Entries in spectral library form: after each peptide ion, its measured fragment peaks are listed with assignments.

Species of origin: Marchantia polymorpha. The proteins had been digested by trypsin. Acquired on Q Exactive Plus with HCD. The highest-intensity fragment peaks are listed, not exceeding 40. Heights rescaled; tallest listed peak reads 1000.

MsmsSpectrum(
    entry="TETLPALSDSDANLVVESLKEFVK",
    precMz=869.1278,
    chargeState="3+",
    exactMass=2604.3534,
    mz=[120.119,120.175,141.101,147.112,169.096,187.143,203.101,215.138,231.096,282.179,288.117,314.132,332.143,393.246,399.222,417.231,427.215,445.227,484.237,522.290,650.382,686.291,721.045,839.451,850.499,871.368,896.960,940.479,979.538,984.458,997.021,1032.542,1072.053,1072.560,1078.604,1081.066,1083.510,1177.674,1188.620,1404.804],
    rel_int=[51,57,50,58,187,69,170,40,434,92,54,562,561,45,86,48,225,54,67,55,45,69,172,45,70,44,43,164,94,58,119,73,48,87,167,1000,48,121,41,43],
    assignment=["","","internal PA-CO","y1","internal PA","internal TL-CO","a2","internal TL","b2","internal LPA","","b3-H2O","b3","y3","","a4","b4-H2O","b4","internal PALSD","y4","y5","","","y15^2","y7","","y16^2","y17^2","y8","","y18^2","y19^2","y20-H2O^2","y20-NH3^2","y9","y20^2","","y10","","y12"]
)
Probability: 0.99

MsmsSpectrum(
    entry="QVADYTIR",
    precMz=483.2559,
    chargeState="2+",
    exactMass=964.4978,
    mz=[101.071,120.081,129.065,129.102,136.075,138.091,141.066,147.112,155.117,158.092,159.076,173.129,175.119,182.128,183.112,187.071,200.139,201.123,210.123,211.107,228.134,254.150,271.175,276.660,281.161,282.144,288.202,351.166,389.250,396.188,397.171,474.250,552.313,649.326,667.339,720.363,738.376,740.333,748.356,837.442],
    rel_int=[73,28,31,32,132,30,52,29,63,28,70,42,272,522,545,116,454,119,188,103,96,33,39,29,45,61,125,39,265,81,76,751,661,44,414,48,1000,57,29,78],
    assignment=["a1","","","","imm. Y","","","","","y1-NH3","internal AD-CO","","y1","","","internal AD","a2","","b2-H2O","b2-NH3","b2","","a3","y4^2","b3-H2O","b3-NH3","y2","","y3","b4-H2O","b4-NH3","parent-H2O^2","y4","y5-H2O","y5","y6-H2O","y6","","","y7"]
)
Probability: 0.99

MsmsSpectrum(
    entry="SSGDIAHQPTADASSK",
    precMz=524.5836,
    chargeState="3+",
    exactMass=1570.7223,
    mz=[101.071,102.055,110.072,129.066,129.102,147.076,147.113,157.061,175.071,209.104,214.082,234.145,260.088,266.124,286.139,321.177,337.161,347.118,392.213,466.242,494.236,507.241,511.262,521.252,556.770,578.278,613.313,622.293,670.823,679.323,690.827,699.336,709.329,742.854,758.370,776.378,886.431,887.410,904.437,1041.493],
    rel_int=[118,361,245,382,144,990,151,164,595,174,140,198,98,184,102,122,139,96,283,114,163,101,98,236,172,140,173,297,130,89,120,697,84,183,78,1000,76,243,136,97],
    assignment=["imm. Q","","imm. H","","y1-H2O","a2","y1","b2-H2O","b2","internal AH","b3-H2O","y2","internal SGD","internal HQ","internal GDI","y3","internal AHQ","b4","y4","","","y5","","y10^2","y11^2","y6","y12^2","","y13^2","y7","y14-NH3^2","y14^2","","y15^2","y8-H2O","y8","y9-H2O","y9-NH3","y9","y10"]
)
Probability: 0.99

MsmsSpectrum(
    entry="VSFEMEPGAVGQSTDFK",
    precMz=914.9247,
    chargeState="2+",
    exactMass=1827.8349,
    mz=[120.081,122.950,147.112,187.107,207.112,235.107,261.089,277.117,294.180,316.165,346.139,364.149,390.131,408.159,445.205,463.218,477.179,495.191,510.261,518.262,553.776,594.255,597.290,606.219,624.230,705.281,723.297,725.359,782.365,813.371,842.374,881.431,952.474,1009.492,1106.544,1132.636,1217.575,1235.585,1366.629,1522.751],
    rel_int=[229,52,47,47,47,60,113,134,59,101,46,143,43,55,43,103,40,66,44,42,75,40,91,62,71,41,45,50,195,106,48,117,44,71,1000,59,56,134,107,135],
    assignment=["imm. F","","y1","b2","internal SF-CO","internal SF","internal EM","internal FE","y2","b3-H2O","internal SFE-H2O","internal SFE","internal EME","internal FEM","b4-H2O","b4","","internal SFEM","","","y11^2","b5","y5","","","","b6","","y7","","","y8","y9","y10","y11","","y12-H2O","y12","y13",""]
)
Probability: 0.99

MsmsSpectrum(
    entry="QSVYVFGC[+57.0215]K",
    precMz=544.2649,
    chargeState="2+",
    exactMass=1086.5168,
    mz=[101.071,129.102,130.086,133.043,136.075,147.113,154.050,170.092,171.076,175.118,183.112,188.103,198.087,200.139,211.107,216.098,228.134,235.074,235.144,263.138,266.149,297.156,307.142,364.164,365.199,404.224,433.210,460.220,461.203,511.232,519.251,535.259,559.287,610.300,632.336,729.387,773.363,860.428,872.433,959.460],
    rel_int=[88,181,89,97,802,180,135,135,144,96,110,88,238,106,136,132,862,105,196,97,85,150,226,404,273,148,99,94,152,821,90,756,120,440,134,1000,514,246,207,98],
    assignment=["a1","y1-H2O","y1-NH3","imm. C(cam)","imm. Y","y1","","","","","","a2","b2-H2O","","","b2","","","internal VY-CO","internal VY","","b3-H2O","y2","y3","","","","b4-H2O","b4-NH3","y4","","parent-H2O^2","b5-H2O","y5","","","y6","","y7","y8"]
)
Probability: 0.99